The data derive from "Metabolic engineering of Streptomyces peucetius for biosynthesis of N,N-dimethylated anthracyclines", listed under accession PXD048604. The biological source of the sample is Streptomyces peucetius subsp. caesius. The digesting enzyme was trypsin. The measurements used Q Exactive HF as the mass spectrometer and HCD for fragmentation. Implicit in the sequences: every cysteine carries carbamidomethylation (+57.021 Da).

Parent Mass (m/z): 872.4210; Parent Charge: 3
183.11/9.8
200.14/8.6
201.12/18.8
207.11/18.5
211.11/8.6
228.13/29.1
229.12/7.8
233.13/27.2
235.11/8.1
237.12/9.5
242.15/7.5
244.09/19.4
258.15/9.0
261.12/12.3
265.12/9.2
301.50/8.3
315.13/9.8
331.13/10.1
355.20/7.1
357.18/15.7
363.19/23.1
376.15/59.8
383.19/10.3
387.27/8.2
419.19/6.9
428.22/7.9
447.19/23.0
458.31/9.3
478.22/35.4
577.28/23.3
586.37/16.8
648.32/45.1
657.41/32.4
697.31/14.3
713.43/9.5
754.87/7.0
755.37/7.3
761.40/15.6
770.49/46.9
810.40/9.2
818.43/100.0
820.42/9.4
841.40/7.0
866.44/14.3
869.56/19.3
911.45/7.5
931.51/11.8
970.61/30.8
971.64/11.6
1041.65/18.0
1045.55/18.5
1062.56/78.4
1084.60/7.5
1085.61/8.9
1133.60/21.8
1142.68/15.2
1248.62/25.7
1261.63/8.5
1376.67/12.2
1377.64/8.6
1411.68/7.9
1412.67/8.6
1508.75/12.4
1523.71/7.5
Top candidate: INEAEGTITYFDSENIGIAVDSEK
Probability correct: 0.99
Modified residues: none
Elemental formula: C113H175N27O44
Precursor mass error: +4.8 ppm
Bond coverage: 13 of 23
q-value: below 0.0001
Neutral mass: 2614.241 Da
Order taken from the database: I1-N2, E5-Y10, F11-D12, S13-E14, S22-K24
Identified fragments:
818.43	y8
648.32	y6
478.22	y4
228.13	b2
577.28	y5
363.19	y3
1045.55	y10
357.18	b3
761.40	y7
697.31	b7-H2O
931.51	y9
331.13	int(SEN)
315.13	int(NEA)
810.40	b8-H2O
258.15	y2-H2O
211.11	b2-NH3
200.14	a2
1261.63	y12
428.22	b4
1523.71	y14
242.15	int(GIA)
911.45	b9-H2O
Further peaks fit a co-eluting peptide: EVATKTNDIAGDGTTTATVLAQALVR (3+), giving b2 229.12, y3 387.27, y4 458.31, y5 586.37, y6 657.41, y7 770.49, y8 869.56, y10 1041.65